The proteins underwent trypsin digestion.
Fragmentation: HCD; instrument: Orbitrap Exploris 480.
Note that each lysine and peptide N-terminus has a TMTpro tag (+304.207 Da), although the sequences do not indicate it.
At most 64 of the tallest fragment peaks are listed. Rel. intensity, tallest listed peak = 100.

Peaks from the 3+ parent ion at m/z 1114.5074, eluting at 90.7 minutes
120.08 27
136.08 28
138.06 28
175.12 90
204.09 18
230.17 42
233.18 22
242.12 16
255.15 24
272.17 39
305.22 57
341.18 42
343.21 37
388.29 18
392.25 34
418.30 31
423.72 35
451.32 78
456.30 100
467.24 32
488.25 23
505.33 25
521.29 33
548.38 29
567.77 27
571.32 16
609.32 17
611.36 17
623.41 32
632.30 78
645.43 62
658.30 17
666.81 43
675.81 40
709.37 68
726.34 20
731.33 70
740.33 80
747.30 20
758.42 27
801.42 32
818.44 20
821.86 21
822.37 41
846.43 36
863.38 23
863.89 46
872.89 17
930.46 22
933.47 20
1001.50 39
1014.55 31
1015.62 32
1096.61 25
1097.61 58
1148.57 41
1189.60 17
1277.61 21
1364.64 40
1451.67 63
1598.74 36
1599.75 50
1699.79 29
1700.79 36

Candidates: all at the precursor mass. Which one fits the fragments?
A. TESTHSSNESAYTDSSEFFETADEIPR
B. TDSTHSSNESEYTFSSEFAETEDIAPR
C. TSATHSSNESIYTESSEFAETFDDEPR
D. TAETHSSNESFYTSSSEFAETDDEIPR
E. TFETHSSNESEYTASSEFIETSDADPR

TDSTHSSNESEYTFSSEFAETEDIAPR, option B. How many b and y ions does each candidate match? 10 for A, 26 for B, 2 for C, 2 for D and 2 for E.

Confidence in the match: 99%
Labelled peaks: [(120.08, "imm(F)"), (136.08, "imm(Y)"), (175.12, "y_1+"), (255.15, "y_2-NH3+"), (272.17, "y_2+"), (305.22, "intact tag"), (343.21, "y_3+"), (423.72, "b_5++"), (456.30, "y_4+"), (467.24, "b_6++"), (521.29, "b_2+"), (567.77, "b_8++"), (571.32, "y_5+"), (632.30, "b_9++"), (666.81, "b_10-H2O++"), (675.81, "b_10++"), (709.37, "b_4+"), (726.34, "y_13++"), (731.33, "b_11-H2O++"), (740.33, "b_11++"), (801.42, "y_7+"), (818.44, "a_5+"), (821.86, "b_12++"), (822.37, "b_12++ 13C"), (846.43, "b_5+"), (863.38, "b_13-H2O++"), (863.89, "b_13-H2O++ 13C"), (930.46, "y_8+"), (933.47, "b_6+"), (1001.50, "y_9+"), (1148.57, "y_10+"), (1277.61, "y_11+"), (1364.64, "y_12+"), (1451.67, "y_13+"), (1598.74, "y_14+"), (1599.75, "y_14+ 13C"), (1699.79, "y_15+"), (1700.79, "y_15+ 13C")]